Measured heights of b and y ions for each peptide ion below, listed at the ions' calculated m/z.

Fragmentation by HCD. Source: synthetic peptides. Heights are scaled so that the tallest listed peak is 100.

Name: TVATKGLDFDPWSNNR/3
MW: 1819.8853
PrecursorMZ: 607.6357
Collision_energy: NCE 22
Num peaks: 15
201.123 25 b(2)
387.188 71 y(6)^2
403.205 2 y(3)
444.702 7 y(7)^2
490.237 14 y(4)
524.769 12 b(10)^2
573.295 5 b(11)^2
676.316 11 y(5)
773.369 30 y(6)
775.373 6 y(13)^2
786.436 2 b(8)
810.892 100 y(14)^2
888.396 2 y(7)
933.504 2 b(9)
1048.531 33 b(10)

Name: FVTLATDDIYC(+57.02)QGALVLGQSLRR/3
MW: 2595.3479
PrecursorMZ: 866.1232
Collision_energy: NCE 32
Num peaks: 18
175.119 22 y(1)
247.144 50 b(2)
348.192 39 b(3)
461.276 4 b(4)
532.313 4 b(5)
585.359 3 y(11)^2
649.389 4 y(12)^2
729.404 15 y(13)^2
810.936 31 y(14)^2
863.415 4 b(8)
867.478 54 y(15)^2
924.991 42 y(16)^2
976.499 4 b(9)
982.505 35 y(17)^2
1033.028 81 y(18)^2
1068.547 100 y(19)^2
1125.089 26 y(20)^2
1175.613 69 y(21)^2

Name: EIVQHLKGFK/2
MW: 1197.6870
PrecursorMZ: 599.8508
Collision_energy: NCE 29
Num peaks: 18
147.113 70 y(1)
243.134 85 b(2)
294.181 20 y(2)
342.202 11 b(3)
351.203 53 y(3)
429.253 10 y(7)^2
470.261 9 b(4)
478.787 100 y(8)^2
479.298 67 y(4)
535.329 26 y(9)^2
592.382 39 y(5)
607.320 21 b(5)
720.404 23 b(6)
729.441 92 y(6)
848.499 9 b(7)
857.499 58 y(7)
956.568 82 y(8)
1052.589 22 b(9)

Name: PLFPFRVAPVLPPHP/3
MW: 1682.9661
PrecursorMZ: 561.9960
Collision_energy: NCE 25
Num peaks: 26
116.071 7 y(1)
211.144 49 b(2)
253.130 1 y(2)
350.182 3 y(3)
358.213 18 b(3)
378.724 7 y(7)^2
379.721 1 b(6)^2
429.255 1 b(7)^2
447.235 25 y(4)
464.774 18 b(8)^2
513.300 5 b(9)^2
560.319 6 y(5)
562.834 11 b(10)^2
615.361 3 y(11)^2
619.376 20 b(11)^2
659.388 3 y(6)
663.888 79 y(12)^2
667.903 5 b(12)^2
716.429 2 b(13)^2
737.422 100 y(13)^2
756.440 15 y(7)
784.959 4 b(14)^2
793.964 23 y(14)^2
928.540 9 b(8)
1124.661 4 b(10)
1237.746 3 b(11)

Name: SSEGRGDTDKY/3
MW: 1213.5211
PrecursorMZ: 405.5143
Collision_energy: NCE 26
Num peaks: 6
175.071 24 b(2)
182.081 18 y(1)
310.176 10 y(2)
456.215 41 y(8)^2
520.736 100 y(9)^2
564.252 81 y(10)^2

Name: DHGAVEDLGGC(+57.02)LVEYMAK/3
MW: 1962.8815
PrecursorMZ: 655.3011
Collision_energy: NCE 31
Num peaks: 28
147.113 25 y(1)
218.150 22 y(2)
253.093 20 b(2)
305.135 3 b(6)^2
310.115 6 b(3)
349.190 23 y(3)
362.648 7 b(7)^2
381.152 20 b(4)
419.190 9 b(8)^2
447.701 7 b(9)^2
476.212 8 b(10)^2
480.220 28 b(5)
507.243 4 y(8)^2
512.254 33 y(4)
609.263 20 b(6)
612.769 3 b(12)^2
641.296 56 y(5)
724.290 100 b(7)
740.365 83 y(6)
837.374 31 b(8)
853.449 45 y(7)
894.395 11 b(9)
951.417 21 b(10)
1013.479 15 y(8)
1070.501 16 y(9)
1111.447 22 b(11)
1127.522 30 y(10)
1224.531 6 b(12)

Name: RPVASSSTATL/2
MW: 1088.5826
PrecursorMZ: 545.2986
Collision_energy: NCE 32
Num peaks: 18
132.102 19 y(1)
233.150 65 y(2)
254.161 1 b(2)
256.153 1 b(5)^2
299.669 2 b(6)^2
304.187 2 y(3)
343.185 1 b(7)^2
353.230 3 b(3)
393.709 3 b(8)^2
424.267 5 b(4)
429.227 3 b(9)^2
479.751 18 b(10)^2
511.299 5 b(5)
598.331 12 b(6)
685.363 20 b(7)
786.410 50 b(8)
857.448 100 b(9)
958.495 23 b(10)

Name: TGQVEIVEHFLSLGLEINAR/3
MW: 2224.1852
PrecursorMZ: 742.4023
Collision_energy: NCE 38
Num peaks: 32
159.076 35 b(2)
175.119 25 y(1)
246.156 10 y(2)
287.135 72 b(3)
358.208 7 y(6)^2
360.199 15 y(3)
386.203 12 b(4)
443.261 1 y(8)^2
473.283 42 y(4)
497.254 7 b(9)^2
515.246 8 b(5)
602.326 38 y(5)
627.330 4 b(11)^2
628.330 2 b(6)
685.383 11 y(12)^2
715.410 23 y(6)
727.388 7 b(13)^2
749.904 1 y(13)^2
772.431 100 y(7)
799.438 2 y(14)^2
855.981 4 y(15)^2
885.515 33 y(8)
920.502 6 y(16)^2
970.036 4 y(17)^2
972.547 86 y(9)
993.500 5 b(9)
1085.631 62 y(10)
1140.568 4 b(10)
1232.700 52 y(11)
1369.759 18 y(12)
1498.801 9 y(13)
1597.870 2 y(14)

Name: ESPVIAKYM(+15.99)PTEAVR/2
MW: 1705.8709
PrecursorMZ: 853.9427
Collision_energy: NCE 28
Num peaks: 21
175.119 14 y(1)
217.082 3 b(2)
314.135 7 b(3)
345.224 10 y(3)
413.203 55 b(4)
526.287 37 b(5)
555.784 14 y(9)^2
591.303 21 y(10)^2
597.324 29 b(6)
647.845 22 y(11)^2
672.367 50 y(6)
725.419 5 b(7)
745.905 100 y(13)^2
789.421 26 y(14)^2
819.403 30 y(7)
888.483 17 b(8)
982.466 83 y(8)
1035.518 7 b(9)
1110.561 45 y(9)
1181.598 70 y(10)
1294.682 22 y(11)